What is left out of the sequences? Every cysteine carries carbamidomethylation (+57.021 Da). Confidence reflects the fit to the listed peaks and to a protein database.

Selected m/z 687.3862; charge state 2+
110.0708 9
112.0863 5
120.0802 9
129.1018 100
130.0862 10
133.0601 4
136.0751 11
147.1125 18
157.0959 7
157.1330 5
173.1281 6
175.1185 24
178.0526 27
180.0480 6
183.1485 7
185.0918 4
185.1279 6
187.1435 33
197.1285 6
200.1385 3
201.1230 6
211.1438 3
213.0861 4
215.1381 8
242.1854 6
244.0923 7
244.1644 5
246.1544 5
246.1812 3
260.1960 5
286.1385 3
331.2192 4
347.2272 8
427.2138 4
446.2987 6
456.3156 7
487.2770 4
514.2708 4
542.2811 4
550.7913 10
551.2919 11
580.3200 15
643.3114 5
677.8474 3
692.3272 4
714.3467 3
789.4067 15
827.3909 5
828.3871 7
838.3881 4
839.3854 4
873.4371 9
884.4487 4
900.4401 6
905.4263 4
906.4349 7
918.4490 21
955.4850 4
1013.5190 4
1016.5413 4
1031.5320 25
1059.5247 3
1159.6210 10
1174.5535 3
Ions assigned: 129.1018 is y1-18, 187.1435 is a2, 1031.5320 is y10, 918.4490 is y9, 147.1125 is y1, 789.4067 is y8, 580.3200 is y11^2, 1159.6210 is y11, 130.0862 is y1-17, 215.1381 is b2, 347.2272 is y3, 456.3156 is b4, 244.0923 is internal EGG, 446.2987 is y4, 900.4401 is y9-18, 197.1285 is b2-18, 242.1854 is y2-18, 260.1960 is y2, 1013.5190 is y10-18, 514.2708 is b10^2
Proposed sequence: TIKLEGGNDVSLK
ID confidence: 0.99
Competing matches: n/a
Modifications: none
Formula: C59H104N16O21
Share of listed intensity explained: 54%
Order not fixed by the main ion series: T1-I2, G6-D9

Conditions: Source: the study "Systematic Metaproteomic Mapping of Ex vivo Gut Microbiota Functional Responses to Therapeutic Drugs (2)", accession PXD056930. The sample: organism: human gut metagenome; material: feces (ex vivo cultured gut microbiota). Proteolytic enzyme: trypsin. Acquisition: HCD on Orbitrap Exploris 480.